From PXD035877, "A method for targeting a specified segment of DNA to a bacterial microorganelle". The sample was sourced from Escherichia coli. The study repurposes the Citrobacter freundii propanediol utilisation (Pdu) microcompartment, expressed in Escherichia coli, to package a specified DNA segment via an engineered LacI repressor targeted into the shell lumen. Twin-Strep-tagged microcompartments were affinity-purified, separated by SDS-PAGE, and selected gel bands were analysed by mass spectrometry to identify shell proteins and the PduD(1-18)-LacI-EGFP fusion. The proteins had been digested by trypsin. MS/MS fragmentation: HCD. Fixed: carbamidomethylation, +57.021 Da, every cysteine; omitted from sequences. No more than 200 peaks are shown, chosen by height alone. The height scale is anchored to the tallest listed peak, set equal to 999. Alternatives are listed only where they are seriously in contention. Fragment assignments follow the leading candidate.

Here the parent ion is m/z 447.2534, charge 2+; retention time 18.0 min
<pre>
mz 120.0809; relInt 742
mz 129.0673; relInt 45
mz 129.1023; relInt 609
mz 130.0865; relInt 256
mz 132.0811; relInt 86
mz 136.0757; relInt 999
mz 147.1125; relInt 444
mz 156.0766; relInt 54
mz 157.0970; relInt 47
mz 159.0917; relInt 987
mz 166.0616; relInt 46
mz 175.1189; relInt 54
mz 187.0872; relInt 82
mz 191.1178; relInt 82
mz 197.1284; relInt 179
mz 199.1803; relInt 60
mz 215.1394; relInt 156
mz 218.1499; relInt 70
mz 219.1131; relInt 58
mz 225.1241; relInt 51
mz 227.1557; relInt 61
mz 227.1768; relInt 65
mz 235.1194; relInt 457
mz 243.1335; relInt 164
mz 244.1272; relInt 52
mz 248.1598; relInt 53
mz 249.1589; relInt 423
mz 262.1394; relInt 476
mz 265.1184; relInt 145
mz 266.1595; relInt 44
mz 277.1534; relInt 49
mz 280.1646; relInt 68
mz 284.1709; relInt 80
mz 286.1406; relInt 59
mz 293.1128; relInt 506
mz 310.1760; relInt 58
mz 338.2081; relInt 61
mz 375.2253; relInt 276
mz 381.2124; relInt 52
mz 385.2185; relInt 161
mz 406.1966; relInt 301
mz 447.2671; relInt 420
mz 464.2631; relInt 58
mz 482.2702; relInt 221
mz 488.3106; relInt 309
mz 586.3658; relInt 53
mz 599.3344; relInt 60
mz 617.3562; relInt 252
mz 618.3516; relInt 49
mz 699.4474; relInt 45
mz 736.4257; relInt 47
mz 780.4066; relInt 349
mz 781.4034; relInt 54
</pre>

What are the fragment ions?
147.1125 [y1 +K], 262.1394 [y2 +D], 375.2253 [y3 +L], 488.3106 [y4 +L], 617.3562 [y5 +E], 780.4066 [y6 +Y], 277.1534 [b2 +IY], 406.1966 [b3 +E], 129.1023 [y1-H2O], 130.0865 [y1-NH3], 244.1272 [y2-H2O], 599.3344 [y5-H2O], 249.1589 [a2], 199.1803 [int. LL-CO], 215.1394 [int. EL-CO], 225.1241 [int. EL-H2O], 227.1768 [int. LL], 243.1335 [int. EL], 265.1184 [int. YE-CO], 293.1128 [int. YE], 136.0757 [imm. Y], 781.4034 [y6 M+1]

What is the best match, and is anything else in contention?
IYELLDK
Match probability: 0.99

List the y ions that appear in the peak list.
y1, y2, y3, y4, y5 and y6.